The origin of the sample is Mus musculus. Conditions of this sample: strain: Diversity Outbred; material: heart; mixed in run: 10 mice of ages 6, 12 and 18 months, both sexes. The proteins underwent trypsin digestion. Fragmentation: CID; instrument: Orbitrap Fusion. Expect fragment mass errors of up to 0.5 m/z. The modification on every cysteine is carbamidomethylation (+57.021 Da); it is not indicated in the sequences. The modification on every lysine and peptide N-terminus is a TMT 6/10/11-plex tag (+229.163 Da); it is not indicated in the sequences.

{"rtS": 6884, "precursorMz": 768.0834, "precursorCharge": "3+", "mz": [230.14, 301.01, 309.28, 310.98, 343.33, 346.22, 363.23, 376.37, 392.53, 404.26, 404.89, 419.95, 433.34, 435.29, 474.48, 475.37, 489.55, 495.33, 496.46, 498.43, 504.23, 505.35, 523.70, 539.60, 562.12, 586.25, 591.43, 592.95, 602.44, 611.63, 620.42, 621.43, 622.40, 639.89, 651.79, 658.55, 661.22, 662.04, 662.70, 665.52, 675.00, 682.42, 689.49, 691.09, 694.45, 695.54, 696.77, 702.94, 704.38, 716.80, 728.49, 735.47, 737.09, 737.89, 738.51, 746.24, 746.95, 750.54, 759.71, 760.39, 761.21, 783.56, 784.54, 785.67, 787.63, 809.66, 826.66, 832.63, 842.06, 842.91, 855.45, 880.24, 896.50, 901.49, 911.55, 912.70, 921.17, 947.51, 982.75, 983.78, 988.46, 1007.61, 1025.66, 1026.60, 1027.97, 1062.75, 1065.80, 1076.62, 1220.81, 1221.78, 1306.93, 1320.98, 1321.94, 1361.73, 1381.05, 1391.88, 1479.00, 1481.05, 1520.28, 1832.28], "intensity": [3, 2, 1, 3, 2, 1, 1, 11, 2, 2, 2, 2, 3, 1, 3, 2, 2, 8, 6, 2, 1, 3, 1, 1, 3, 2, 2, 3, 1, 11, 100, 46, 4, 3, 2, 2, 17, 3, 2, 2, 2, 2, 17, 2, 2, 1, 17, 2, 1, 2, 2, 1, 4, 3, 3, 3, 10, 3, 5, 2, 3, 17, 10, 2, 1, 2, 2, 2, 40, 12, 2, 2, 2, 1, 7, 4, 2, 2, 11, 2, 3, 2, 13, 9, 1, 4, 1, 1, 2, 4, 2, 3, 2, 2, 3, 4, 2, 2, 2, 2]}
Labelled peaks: 376.37 (y1), 620.42 (y3), 310.98 (y3^2), 783.56 (y4), 911.55 (y5), 982.75 (y6), 1025.66 (b7), 562.12 (b8^2), 1221.78 (b9), 611.63 (b9^2), 1320.98 (b10), 661.22 (b10^2), 1391.88 (b11), 696.77 (b11^2), 842.06 (b13^2), 505.35 (y2-H2O), 738.51 (y11-H2O^2), 1007.61 (b7-H2O), 621.43 (y3 M+1), 784.54 (y4 M+1), 912.70 (y5 M+1), 983.78 (y6 M+1), 1026.60 (b7 M+1), 1321.94 (b10 M+1)
First choice: STYLN[Deamidated]SEPVVAQYPFK
Confidence: 0.95
Not ruled out: none found
Modified residues: deamidation on N5; Elemental formula: C102[13C]8H166N20[15N]2O31; Protein match: Titin (Ttn, A2ASS6); Protein positions: 24113-24128; Precursor neutral mass: 2301.228 Da